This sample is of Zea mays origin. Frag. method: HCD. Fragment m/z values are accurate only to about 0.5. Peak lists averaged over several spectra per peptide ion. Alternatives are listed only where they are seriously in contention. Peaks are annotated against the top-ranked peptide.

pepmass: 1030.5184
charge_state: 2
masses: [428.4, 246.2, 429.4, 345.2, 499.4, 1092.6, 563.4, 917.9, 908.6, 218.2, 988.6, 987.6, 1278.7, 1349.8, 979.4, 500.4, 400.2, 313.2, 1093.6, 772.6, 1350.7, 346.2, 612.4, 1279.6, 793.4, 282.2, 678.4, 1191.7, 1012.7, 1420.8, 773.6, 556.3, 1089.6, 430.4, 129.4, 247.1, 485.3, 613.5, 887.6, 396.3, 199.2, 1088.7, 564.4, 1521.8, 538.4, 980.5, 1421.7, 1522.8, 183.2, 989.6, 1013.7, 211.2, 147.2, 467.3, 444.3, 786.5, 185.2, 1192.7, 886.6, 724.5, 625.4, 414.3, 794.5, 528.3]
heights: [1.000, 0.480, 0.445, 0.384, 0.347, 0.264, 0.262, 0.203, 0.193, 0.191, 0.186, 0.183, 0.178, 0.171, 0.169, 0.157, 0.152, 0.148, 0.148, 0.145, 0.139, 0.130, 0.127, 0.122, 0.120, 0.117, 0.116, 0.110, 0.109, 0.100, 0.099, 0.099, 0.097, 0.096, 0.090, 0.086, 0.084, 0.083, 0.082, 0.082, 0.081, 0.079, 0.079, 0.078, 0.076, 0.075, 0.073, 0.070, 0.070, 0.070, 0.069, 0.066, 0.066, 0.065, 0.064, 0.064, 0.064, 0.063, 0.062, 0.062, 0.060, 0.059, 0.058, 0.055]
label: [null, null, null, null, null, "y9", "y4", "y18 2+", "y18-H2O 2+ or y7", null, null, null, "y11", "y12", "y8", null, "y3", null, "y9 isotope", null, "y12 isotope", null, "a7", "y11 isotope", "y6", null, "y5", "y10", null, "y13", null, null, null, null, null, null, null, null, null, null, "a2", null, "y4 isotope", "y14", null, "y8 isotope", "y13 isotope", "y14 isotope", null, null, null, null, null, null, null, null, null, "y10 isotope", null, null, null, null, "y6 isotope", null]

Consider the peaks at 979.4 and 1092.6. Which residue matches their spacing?
That is a gap of 113.2, so it matches leucine or isoleucine (L/I) (residue mass 113.1).

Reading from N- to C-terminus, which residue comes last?
Arginine [R].

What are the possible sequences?
LIPSGATAASVLADDDYPQR
ID confidence: near certain, 99%
Other candidates: none close

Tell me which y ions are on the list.
y3, y4, y5, y6, y8, y9, y10, y11, y12, y13, y14 and y18.

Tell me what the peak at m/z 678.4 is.
m/z 678.4 = y5; the last 5 residues (DYPQR), charge 1+.